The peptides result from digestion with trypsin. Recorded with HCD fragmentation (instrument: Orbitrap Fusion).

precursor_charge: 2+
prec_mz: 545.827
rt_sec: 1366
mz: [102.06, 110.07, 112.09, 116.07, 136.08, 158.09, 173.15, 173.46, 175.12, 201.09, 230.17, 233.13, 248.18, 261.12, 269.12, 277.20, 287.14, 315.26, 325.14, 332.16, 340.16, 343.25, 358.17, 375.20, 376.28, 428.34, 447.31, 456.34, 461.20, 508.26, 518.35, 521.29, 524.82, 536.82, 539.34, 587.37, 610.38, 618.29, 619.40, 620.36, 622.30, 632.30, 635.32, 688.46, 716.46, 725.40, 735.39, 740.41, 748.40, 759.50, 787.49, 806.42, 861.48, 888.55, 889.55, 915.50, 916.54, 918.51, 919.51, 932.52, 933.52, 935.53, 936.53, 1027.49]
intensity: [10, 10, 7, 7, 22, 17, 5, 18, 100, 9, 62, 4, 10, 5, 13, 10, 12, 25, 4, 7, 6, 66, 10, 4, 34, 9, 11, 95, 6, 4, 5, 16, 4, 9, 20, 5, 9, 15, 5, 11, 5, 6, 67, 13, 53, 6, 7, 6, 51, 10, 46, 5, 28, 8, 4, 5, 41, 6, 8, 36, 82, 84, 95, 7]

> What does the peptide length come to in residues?
The peptide has 7 residues.

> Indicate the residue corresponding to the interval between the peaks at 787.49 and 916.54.
It works out to 129.05, which fits glutamate (E) (residue mass 129.04).

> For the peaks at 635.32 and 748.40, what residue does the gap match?
With a residue mass of 113.08, leucine or isoleucine (L/I) matches the gap of 113.08.

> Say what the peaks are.
175.12  y1 +R
375.20  y3 +AE
635.32  y5 +PY
748.40  y6 +L
343.25  b1 +[TMT6plex]-L
456.34  b2 +L
716.46  b4 +PY
787.49  b5 +A
916.54  b6 +E
158.09  y1-NH3
287.14  y2-NH3
358.17  y3-NH3
261.12  y4-NH3^2+
618.29  y5-NH3
315.26  a1
428.34  a2
688.46  a4
759.50  a5
536.82  prec-H2O^2+
201.09  internal AE
332.16  internal PYA
461.20  internal PYAE
102.06  Imm-E
112.09  Imm-R-NH3
136.08  Imm-Y
230.17  intact tag

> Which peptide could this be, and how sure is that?
[TMT6plex]-LLPYAER
Assignment confidence: 95%
Alternatives: -

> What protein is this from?
Proteasome activator complex subunit 4 (PSME4, Q14997), residues 37 to 43.

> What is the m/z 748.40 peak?
That's y6 at m/z 748.40, in other words the last 6 residues (LPYAER), charge 1+.

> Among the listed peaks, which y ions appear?
y1, y3, y5 and y6.

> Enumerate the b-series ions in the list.
b1, b2, b4, b5 and b6.